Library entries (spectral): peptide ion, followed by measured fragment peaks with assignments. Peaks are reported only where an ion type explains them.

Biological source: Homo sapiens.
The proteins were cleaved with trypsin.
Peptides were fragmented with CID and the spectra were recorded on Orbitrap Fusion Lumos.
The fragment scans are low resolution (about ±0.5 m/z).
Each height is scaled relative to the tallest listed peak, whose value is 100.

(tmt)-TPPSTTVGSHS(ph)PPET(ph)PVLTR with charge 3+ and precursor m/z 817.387
331.16 10 b(1)
545.29 15 y(9)²⁺
585.34 69 y(5)
586.15 13 y(5) M+1
632.52 100 b(11)-H3PO4²⁺
648.38 27 y(11)-H3PO4²⁺
672.37 14 b(11)-H2O²⁺
681.32 41 b(11)²⁺
766.33 9 y(6)
778.38 9 b(13)²⁺
794.21 9 b(14)-H3PO4²⁺
797.45 52 y(7)-H3PO4
884.46 72 b(15)-H3PO4²⁺
913.35 15 b(7)
991.48 29 y(9)-H3PO4
1011.44 11 y(19)-H3PO4²⁺
1031.29 10 b(17)²⁺
1039.01 9 b(18)-H3PO4²⁺
1057.60 8 b(9)
1060.48 8 y(19)²⁺
1071.50 6 y(9)-H2O
1089.41 59 y(9)
1263.60 11 b(11)-H3PO4
Conf.: 0.90
Could also be: (tmt)-TPPSTTVGS(ph)HSPPET(ph)PVLTR (0.05)

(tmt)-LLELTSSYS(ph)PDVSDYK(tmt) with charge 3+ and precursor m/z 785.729
376.33 17 y(1)
527.02 37 y(7)²⁺
539.35 26 y(2)
559.79 5 b(8)-H2O²⁺
585.35 8 b(3)
610.53 16 y(8)²⁺
642.75 10 y(9)-H3PO4²⁺
654.30 26 y(3)
655.38 10 y(3) M+1
691.99 10 y(9)²⁺ or b(10)-H2O²⁺
698.34 10 b(4)
709.29 18 b(11)-H3PO4²⁺
723.23 5 y(4)-H2O
735.48 10 y(10)²⁺
741.32 100 y(4)
758.76 27 b(11)²⁺ or b(12)-H3PO4²⁺
799.41 17 b(5)
800.49 6 b(5) M+1
802.64 15 b(13)-H3PO4²⁺
807.96 18 b(12)²⁺
840.28 9 y(5)
851.50 15 b(13)²⁺
860.05 11 b(14)-H3PO4²⁺
886.39 16 b(6) or y(13)²⁺
908.95 5 b(14)²⁺
955.44 16 y(6)
956.49 6 y(6) M+1
973.50 13 b(7)
990.50 22 b(15)²⁺
1052.37 5 y(7)
1118.54 5 b(8)-H2O
1136.58 12 b(8)
1137.67 8 b(8) M+1
Conf.: 0.99

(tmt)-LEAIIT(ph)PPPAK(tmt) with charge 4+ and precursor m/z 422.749
272.79 9 y(3)²⁺
329.21 19 b(4)²⁺
370.01 51 y(5)²⁺
376.41 23 y(1) or b(5)-H2O²⁺
385.73 11 b(5)²⁺
411.53 24 y(6)-H3PO4²⁺
447.37 16 y(2)
448.49 2 y(2) M+1
460.58 34 y(6)²⁺
468.05 37 y(7)-H3PO4²⁺
472.34 8 b(2)
473.48 2 b(2) M+1
517.04 100 y(7)²⁺
543.30 56 b(3)
608.99 5 y(9)²⁺
656.41 35 b(4)
657.52 12 b(4) M+1
Conf.: 0.99